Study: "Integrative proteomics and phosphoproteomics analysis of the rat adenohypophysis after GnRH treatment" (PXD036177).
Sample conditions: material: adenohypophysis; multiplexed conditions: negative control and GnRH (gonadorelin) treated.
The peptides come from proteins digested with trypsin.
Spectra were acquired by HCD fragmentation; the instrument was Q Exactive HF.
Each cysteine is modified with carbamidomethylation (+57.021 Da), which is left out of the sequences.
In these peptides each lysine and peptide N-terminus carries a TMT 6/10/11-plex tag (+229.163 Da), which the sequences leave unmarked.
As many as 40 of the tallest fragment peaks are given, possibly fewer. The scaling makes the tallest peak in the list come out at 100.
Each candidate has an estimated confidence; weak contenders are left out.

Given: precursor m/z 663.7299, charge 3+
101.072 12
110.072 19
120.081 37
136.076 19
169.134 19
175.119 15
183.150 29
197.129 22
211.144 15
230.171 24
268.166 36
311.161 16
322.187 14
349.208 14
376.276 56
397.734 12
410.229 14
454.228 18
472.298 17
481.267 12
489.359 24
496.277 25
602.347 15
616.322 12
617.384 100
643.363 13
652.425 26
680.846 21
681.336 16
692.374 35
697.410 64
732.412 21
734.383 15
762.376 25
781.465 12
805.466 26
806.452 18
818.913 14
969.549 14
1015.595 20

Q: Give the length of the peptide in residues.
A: 13 residues.

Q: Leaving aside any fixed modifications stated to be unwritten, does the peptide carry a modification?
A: The answer is no.

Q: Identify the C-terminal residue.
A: K (lysine).

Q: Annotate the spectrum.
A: b4 = 697.41, y1 = 376.28, y3 = 652.43, whole tag = 230.17, y2 = 489.36, immonium Y = 136.08, b2 = 472.30, y6 = 969.55, immonium Q = 101.07, y4 = 781.47

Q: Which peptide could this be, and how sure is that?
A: ELPQPLLSTEYLK [confident]

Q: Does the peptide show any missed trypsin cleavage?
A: No missed sites.